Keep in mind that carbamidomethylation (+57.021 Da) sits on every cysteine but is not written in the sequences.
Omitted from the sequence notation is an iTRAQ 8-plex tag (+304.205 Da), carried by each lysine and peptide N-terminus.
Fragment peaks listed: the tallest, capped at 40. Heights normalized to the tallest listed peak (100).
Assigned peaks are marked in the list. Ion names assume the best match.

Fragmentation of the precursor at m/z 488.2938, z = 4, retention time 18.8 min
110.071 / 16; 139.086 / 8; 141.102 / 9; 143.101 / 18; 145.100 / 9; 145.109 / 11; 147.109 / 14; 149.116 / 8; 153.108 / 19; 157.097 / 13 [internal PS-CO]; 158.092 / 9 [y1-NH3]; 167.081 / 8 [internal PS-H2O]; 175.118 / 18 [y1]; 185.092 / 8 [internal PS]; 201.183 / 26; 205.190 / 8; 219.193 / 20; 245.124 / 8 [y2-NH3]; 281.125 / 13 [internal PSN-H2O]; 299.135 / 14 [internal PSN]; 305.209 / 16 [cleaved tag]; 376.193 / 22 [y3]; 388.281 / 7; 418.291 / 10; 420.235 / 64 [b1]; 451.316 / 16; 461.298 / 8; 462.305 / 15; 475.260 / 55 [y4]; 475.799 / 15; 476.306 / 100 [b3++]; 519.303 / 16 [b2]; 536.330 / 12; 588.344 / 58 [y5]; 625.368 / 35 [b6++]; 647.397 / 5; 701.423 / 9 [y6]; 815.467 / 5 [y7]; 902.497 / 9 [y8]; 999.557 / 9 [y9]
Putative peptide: DVKPSNILVNSR (high, 99%)
Formula: C71[13C]14H148N24[15N]2O25
Theoretical neutral mass: 1949.1519 Da
Cleavages seen: 10 of 11
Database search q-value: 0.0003
Precursor neutral mass: 1949.146 Da

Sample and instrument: Proteolytic enzyme: trypsin. The peptides were measured on Q Exactive.